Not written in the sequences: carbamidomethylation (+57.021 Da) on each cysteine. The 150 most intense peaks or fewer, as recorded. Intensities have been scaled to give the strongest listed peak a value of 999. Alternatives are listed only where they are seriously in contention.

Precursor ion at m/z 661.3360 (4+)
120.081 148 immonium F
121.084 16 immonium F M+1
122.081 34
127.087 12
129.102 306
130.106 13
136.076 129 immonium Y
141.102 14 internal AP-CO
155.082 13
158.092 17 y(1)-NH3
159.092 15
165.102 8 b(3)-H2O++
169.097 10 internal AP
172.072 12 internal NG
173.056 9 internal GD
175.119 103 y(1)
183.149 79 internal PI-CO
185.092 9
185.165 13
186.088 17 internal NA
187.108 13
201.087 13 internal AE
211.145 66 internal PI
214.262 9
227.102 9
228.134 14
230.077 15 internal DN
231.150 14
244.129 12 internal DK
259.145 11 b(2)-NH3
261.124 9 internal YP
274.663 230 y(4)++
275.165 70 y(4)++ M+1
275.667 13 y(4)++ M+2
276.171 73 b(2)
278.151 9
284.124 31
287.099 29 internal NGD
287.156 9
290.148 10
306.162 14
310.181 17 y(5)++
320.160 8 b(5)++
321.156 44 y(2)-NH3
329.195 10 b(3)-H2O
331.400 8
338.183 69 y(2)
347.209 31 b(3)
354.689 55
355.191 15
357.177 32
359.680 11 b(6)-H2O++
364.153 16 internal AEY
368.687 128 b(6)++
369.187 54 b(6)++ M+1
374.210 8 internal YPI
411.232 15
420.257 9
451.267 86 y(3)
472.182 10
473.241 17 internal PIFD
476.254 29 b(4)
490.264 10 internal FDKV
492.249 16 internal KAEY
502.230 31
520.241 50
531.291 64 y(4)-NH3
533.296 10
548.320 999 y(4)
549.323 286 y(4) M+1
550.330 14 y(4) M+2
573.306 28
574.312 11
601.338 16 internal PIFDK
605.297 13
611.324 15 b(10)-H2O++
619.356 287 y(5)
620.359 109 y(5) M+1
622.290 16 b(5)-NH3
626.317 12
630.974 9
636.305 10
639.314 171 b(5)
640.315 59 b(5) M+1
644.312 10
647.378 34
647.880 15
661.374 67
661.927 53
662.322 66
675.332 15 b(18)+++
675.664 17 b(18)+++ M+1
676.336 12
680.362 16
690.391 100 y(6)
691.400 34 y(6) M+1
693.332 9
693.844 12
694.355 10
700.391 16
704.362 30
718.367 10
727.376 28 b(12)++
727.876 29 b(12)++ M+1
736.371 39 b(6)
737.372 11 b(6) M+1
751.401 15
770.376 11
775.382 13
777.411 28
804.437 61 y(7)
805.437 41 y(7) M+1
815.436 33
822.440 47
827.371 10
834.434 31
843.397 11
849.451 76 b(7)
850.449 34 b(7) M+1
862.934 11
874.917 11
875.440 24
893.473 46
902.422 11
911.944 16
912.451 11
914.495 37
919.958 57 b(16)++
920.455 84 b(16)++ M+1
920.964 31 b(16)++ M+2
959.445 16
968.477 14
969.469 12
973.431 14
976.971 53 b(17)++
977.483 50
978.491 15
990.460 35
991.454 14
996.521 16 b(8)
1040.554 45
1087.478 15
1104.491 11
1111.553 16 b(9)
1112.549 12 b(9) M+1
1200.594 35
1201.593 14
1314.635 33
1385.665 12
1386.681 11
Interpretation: FKAEYPIFDKVDVNGDNAAPLYR
Probability: 0.98
PTMs: none | Calculated mass: 2641.3177 Da | Mass error: -1.0 ppm | Matched intensity: 70% | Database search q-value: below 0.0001 | Residues whose order the peaks leave open: F1-K2, K10-D12, V13-D16
Likely also present: GPEFAAAFGISEK, 2+, precursor 662.33. Ions: b(2) 155.082, b(3) 284.124, b(5) 502.230, y(5) 533.296, y(6) 680.362, y(7) 751.401, y(8) 822.440, y(9) 893.473

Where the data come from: The sample derives from Solanum lycopersicum. Experimental condition: strain: Micro-Tom; material: stamens from 10 mm floral buds. enzyme=trypsin. These spectra were measured on Q Exactive.